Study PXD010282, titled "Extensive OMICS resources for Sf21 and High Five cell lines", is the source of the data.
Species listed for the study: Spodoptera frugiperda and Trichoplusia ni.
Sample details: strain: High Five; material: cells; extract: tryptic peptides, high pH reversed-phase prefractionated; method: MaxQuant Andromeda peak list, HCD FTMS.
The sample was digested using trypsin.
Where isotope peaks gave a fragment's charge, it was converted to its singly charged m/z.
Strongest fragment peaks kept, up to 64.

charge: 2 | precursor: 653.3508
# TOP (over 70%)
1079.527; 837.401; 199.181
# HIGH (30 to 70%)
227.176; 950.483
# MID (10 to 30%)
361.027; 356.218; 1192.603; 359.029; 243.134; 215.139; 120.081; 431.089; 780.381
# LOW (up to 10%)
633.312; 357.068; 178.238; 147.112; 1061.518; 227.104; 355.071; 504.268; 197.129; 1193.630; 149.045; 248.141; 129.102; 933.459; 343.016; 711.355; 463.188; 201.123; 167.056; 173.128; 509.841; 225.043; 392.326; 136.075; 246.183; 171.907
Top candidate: ILEIGFEEEVK [0.99]
Modified residues: none
Chemical formula: C60H96N12O20
Monoisotopic mass: 1304.6864 Da
Mass error: +0.5 ppm
Intensity explained: 78%
Interpreted peaks: 147.112 is y1 +K, 246.183 is y2 +V, 504.268 is y4 +EE, 633.312 is y5 +E, 780.381 is y6 +F, 837.401 is y7 +G, 950.483 is y8 +I, 1079.527 is y9 +E, 1192.603 is y10 +L, 227.176 is b2 +IL, 356.218 is b3 +E, 129.102 is y1-18, 933.459 is y8-17, 1061.518 is y9-18, 199.181 is a2, 215.139 is internal LE-28, 243.134 is internal LE, 120.081 is immonium F